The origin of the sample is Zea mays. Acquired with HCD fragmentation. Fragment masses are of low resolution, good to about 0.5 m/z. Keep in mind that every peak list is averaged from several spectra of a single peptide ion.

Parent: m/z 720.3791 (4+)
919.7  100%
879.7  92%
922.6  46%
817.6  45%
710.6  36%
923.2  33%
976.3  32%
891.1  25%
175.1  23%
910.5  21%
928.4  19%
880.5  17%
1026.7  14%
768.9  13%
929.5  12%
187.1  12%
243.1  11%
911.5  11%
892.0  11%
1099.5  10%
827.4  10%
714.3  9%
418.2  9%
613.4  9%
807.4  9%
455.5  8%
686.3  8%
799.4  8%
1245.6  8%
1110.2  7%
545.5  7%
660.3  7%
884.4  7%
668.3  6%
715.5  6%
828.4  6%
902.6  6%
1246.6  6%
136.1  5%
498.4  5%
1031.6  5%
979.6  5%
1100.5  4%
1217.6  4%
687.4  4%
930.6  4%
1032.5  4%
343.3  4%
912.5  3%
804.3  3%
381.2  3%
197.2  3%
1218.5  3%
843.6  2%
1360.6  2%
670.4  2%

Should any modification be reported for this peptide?
No, none to report.

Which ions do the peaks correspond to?
175.1 -> y1 | 418.2 -> y3 | 660.3 -> y5 | 807.4 -> y6 | 710.6 -> y11²⁺ | 817.6 -> y13²⁺ | 891.1 -> y14²⁺ | 919.7 -> y15²⁺ | 613.4 -> y15³⁺ | 976.3 -> y16²⁺ | 1026.7 -> y17²⁺ | 879.7 -> y22³⁺ | 243.1 -> b2 | 714.3 -> b6 | 827.4 -> b7 | 928.4 -> b8 | 1245.6 -> b11 | 843.6 -> b15²⁺ | 1110.2 -> b19²⁺ | 686.3 -> a6 | 799.4 -> a7 | 910.5 -> y15-H2O²⁺ or b8-H2O | 922.6 -> y23³⁺ or y7 | 828.4 -> b7 isotope | 929.5 -> b8 isotope | 1246.6 -> b11 isotope

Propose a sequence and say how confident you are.
LEGEREITLGFVDLLRDDFIEKDR
ID confidence: 0.99

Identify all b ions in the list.
b2, b6, b7, b8, b11, b15 and b19.

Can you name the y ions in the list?
y1, y3, y5, y6, y11, y13, y14, y15, y16, y17 and y22.

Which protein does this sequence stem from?
Ribulose bisphosphate carboxylase large chain (rbcL, P00874), residues 335 to 358.